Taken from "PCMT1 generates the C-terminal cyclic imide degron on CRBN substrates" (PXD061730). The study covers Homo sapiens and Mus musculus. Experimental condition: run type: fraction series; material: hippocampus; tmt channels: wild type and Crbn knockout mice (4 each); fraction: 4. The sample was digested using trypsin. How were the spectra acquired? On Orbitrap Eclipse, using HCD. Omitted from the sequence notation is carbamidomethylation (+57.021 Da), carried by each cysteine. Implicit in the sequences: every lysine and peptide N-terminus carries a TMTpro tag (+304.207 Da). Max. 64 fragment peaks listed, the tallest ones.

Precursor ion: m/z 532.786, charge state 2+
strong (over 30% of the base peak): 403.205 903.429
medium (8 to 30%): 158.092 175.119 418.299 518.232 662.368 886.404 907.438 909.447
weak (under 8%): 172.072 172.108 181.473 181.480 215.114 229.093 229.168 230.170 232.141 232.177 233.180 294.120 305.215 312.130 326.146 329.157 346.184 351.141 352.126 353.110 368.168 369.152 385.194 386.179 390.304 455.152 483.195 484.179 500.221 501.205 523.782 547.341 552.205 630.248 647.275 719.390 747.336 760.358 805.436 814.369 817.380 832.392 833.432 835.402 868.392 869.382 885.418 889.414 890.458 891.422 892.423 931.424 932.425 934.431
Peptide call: IEDGNGR
Match probability: 99%
Alternatives: none
Elemental formula: C37[13C]7H74N12[15N]2O16
Calculated monoisotopic mass: 1063.5583 Da
Explained intensity: 54%
Residues whose order the peaks leave open: none
Matched peaks:
403.205: y4
518.232: y5
662.368: b3
175.119: y1
418.299: b1
158.092: y1-NH3
547.341: b2
719.390: b4
647.275: y6
329.157: y3-NH3
390.304: a1
215.114: y2-NH3
386.179: y4-NH3
305.215: intact tag
232.141: y2
501.205: y5-NH3
833.432: b5
630.248: y6-NH3
172.072: GN internal
805.436: a5
346.184: y3
385.194: y4-H2O
890.458: b6
500.221: y5-H2O
229.093: GNG internal
523.782: precursor-H2O^2+